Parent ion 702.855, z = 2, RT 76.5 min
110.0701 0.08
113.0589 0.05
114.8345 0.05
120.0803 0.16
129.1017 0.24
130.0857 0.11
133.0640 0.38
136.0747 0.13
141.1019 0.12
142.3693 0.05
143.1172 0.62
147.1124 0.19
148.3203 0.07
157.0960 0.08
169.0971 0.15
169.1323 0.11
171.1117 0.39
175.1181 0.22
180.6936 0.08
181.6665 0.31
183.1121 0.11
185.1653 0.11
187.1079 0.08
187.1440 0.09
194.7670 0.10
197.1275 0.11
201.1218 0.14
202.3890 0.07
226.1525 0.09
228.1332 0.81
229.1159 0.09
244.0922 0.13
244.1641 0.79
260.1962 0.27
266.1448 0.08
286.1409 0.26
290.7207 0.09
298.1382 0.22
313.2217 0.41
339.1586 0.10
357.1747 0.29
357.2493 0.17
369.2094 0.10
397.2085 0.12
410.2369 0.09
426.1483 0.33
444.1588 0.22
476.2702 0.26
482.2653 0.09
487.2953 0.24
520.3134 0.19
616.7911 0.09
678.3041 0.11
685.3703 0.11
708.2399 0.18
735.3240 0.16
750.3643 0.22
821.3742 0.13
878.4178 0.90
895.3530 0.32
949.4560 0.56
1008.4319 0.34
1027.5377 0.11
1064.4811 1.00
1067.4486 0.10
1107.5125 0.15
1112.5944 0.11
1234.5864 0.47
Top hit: VAGLDAGADDYLPK - 0.99
Modified residues: none; Chemical formula: C62H97N15O22; Protein's organism: Mycobacterium tuberculosis
Interpreted peaks: 147.1124 -> y1 | 244.1641 -> y2 | 357.2493 -> y3 | 520.3134 -> y4 | 750.3643 -> y6 | 878.4178 -> y8 | 949.4560 -> y9 | 1064.4811 -> y10 | 1234.5864 -> y12 | 171.1117 -> b2 | 228.1332 -> b3 | 129.1017 -> y1-H2O | 130.0857 -> y1-NH3 | 226.1525 -> y2-H2O | 143.1172 -> a2 | 201.1218 -> internal LD-CO | 229.1159 -> internal LD | 244.0922 -> internal DAG | 357.1747 -> internal AGLD | 136.0747 -> Imm-Y

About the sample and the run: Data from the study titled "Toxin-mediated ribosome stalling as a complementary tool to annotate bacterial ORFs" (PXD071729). The sample was sourced from Mycobacterium tuberculosis H37Rv. The protease here was trypsin. Spectrometer: Orbitrap Eclipse.